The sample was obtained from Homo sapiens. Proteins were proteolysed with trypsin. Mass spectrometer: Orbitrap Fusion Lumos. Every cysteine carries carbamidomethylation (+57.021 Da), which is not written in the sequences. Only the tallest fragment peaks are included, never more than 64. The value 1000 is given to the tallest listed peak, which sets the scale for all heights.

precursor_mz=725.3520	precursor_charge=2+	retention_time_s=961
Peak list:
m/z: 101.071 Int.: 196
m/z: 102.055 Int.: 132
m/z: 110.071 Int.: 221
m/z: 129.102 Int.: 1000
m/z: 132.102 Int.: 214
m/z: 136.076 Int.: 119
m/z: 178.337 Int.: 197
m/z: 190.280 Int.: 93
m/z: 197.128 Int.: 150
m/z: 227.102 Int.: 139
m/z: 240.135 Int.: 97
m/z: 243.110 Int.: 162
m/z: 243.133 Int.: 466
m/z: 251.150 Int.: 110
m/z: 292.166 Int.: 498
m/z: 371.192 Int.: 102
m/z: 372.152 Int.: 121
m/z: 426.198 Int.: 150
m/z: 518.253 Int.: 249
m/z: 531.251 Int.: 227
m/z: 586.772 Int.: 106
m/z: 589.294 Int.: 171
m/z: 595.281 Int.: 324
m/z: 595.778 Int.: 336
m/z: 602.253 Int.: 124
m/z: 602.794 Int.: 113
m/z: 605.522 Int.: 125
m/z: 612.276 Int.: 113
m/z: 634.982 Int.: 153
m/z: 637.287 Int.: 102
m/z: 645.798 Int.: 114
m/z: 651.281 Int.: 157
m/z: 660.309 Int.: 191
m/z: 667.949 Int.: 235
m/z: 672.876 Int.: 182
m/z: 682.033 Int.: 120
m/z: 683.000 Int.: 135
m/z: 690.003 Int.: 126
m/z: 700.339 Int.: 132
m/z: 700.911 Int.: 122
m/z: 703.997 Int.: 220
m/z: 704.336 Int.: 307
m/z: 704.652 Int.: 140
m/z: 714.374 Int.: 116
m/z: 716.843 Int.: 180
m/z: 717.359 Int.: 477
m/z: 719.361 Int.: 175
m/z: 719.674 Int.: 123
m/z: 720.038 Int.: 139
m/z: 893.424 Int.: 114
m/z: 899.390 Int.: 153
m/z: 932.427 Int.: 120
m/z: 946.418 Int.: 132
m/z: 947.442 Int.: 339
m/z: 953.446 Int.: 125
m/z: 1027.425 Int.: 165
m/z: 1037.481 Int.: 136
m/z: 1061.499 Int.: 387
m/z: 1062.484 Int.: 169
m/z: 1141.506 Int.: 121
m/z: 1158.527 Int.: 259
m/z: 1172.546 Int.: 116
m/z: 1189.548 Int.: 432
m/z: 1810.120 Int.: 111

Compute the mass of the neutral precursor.
1448.689 Da, obtained as 2 × (m/z − 1.00728).

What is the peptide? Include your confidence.
KYPEAQTENQEI
How sure: high, 90%

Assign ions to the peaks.
b2 at 292.166, b6 at 717.359, y2-H2O at 243.133, b10 at 1189.548, b9 at 1061.499, b8 at 947.442, b10++ 13C at 595.778, b10++ at 595.281, y10 at 1158.527, b4 at 518.253, b9++ at 531.251, y1 at 132.102, imm(Q) at 101.071, p-NH3++ at 716.843, b5 at 589.294, int. NQ at 243.110, b11-NH3++ at 651.281, int. PEAQ at 426.198, int. PE at 227.102, imm(E) at 102.055, b6-NH3 at 700.339, y10-NH3 at 1141.506, int. ENQ at 372.152, y8 at 932.427, imm(Y) at 136.076, b10-NH3++ at 586.772, y3-H2O at 371.192

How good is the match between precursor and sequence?
The error is +7.7 ppm relative to the theoretical m/z of 725.3464.